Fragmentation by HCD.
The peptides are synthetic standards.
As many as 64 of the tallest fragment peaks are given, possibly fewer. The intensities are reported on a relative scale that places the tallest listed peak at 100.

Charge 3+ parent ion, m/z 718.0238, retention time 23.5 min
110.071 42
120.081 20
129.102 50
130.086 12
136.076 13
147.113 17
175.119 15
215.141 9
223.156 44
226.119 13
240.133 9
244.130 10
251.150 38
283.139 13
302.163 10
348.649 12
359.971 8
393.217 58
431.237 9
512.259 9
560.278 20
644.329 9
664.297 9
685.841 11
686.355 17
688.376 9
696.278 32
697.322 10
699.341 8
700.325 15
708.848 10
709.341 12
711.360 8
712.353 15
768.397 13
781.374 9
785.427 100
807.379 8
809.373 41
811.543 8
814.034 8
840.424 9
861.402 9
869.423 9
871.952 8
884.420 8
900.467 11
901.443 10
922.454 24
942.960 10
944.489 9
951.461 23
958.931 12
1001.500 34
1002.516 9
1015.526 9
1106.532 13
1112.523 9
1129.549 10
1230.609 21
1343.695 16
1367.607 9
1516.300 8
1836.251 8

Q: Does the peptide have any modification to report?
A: Yes - carbamidomethylation on C3.

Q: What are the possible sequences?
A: HLC[Carbamidomethyl]GGNGLLTQTDPKEQQR - 99%

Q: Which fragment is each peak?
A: 110.071 [H immonium]; 175.119 [y1]; 215.141 [LT internal]; 223.156 [a2]; 251.150 [b2]; 348.649 [b7^2]; 393.217 [y6^2]; 431.237 [y3]; 512.259 [b10^2]; 560.278 [y4]; 688.376 [y5]; 712.353 [prec-17^3]; 768.397 [y6-17]; 781.374 [a8]; 785.427 [y6]; 809.373 [b8]; 900.467 [y7]; 922.454 [b9]; 942.960 [y17-17^2]; 951.461 [y17^2]; 1001.500 [y8]; 1112.523 [y9-17]; 1129.549 [y9]; 1230.609 [y10]; 1343.695 [y11]

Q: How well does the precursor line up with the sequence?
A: Theoretical m/z 718.0236; mass error +0.2 ppm.

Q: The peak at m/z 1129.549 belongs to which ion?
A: It is y9 at m/z 1129.549: the last 9 residues (QTDPKEQQR), charge 1+.

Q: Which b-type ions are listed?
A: b2, b7, b8, b9 and b10.

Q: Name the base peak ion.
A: The annotation at m/z 785.427 is y6, which stands for the last 6 residues (PKEQQR), charge 1+.